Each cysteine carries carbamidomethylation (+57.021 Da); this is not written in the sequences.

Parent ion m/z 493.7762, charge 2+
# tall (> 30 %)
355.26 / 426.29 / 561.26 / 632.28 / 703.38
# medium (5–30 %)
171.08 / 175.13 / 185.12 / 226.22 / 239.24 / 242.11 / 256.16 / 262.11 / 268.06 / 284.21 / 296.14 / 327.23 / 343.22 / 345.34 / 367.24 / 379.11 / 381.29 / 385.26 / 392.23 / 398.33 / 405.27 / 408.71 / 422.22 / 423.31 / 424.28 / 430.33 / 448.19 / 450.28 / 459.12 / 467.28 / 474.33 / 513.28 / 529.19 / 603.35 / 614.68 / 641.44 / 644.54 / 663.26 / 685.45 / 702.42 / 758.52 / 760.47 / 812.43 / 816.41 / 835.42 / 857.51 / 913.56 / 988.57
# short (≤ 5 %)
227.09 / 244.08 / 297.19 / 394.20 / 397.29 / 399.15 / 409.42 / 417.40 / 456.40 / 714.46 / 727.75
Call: VALAASGNQR [secure]
Error: +7.4 ppm
Cleavages seen: 6 of 9
Order taken from the database: V1-A2, G7-Q9
Explained peaks:
561.26: y5
632.28: y6
703.38: y7
426.29: b5
355.26: b4
284.21: b3
327.23: a4
816.41: y8
175.13: y1
171.08: b2
513.28: b6
408.71: y8(2+)
256.16: a3
812.43: b9
474.33: y4

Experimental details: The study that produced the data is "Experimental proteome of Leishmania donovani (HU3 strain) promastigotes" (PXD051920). Sample source (organism): Leishmania donovani. Sample details: strain: HU3; material: promastigote cells; time: mid-logarithmic growth phase; medium: RPMI with 10% fetal bovine serum and hemin. The proteins underwent trypsin digestion. Instrument of acquisition: LTQ Orbitrap Velos. Low-resolution MS/MS; allow 0.5 m/z on fragment masses.